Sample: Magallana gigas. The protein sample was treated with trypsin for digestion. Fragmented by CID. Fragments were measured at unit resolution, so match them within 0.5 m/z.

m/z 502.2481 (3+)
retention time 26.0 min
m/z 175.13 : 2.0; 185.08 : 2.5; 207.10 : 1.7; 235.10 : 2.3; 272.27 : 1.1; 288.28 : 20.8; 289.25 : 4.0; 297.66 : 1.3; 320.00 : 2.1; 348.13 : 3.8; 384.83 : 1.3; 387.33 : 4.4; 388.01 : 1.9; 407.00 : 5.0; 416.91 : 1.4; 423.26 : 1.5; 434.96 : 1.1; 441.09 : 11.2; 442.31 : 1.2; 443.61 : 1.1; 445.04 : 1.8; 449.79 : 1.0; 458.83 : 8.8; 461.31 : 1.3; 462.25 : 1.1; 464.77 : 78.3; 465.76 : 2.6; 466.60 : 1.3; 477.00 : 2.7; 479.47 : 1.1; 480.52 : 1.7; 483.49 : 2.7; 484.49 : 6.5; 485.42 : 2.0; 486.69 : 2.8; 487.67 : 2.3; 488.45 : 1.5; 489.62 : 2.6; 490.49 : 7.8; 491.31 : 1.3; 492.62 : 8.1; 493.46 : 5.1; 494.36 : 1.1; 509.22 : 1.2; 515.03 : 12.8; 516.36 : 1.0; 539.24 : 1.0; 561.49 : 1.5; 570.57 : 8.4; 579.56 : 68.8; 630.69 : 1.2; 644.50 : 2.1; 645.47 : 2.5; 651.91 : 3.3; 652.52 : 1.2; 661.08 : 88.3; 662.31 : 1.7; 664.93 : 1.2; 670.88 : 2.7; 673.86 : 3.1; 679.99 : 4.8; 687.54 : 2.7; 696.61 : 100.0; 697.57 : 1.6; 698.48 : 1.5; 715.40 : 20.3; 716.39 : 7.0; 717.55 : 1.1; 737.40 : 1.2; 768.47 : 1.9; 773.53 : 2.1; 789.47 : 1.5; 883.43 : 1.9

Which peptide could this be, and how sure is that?
[Acetyl]-AAYETDVETHKAK
Conf.: 98%
Alternative assignments: -

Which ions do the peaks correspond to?
y_4 = 483.49 | y_7++ = 407.00 | y_9++ = 515.03 | y_10++ = 579.56 | y_11++ = 661.08 | y_11+++ = 441.09 | y_12++ = 696.61 | b_2 = 185.08 | b_3 = 348.13 | b_11++ = 644.50 | b_12++ = 679.99 | y_10-H2O++ = 570.57 | y_12-H2O+++ = 458.83

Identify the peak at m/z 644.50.
The peak at m/z 644.50 is b_11++: the first 11 residues (AAYETDVETHK), charge 2+.

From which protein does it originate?
Transporter (A0A8W8I280), residues 2 to 14; number of other genes with the same peptide: 3.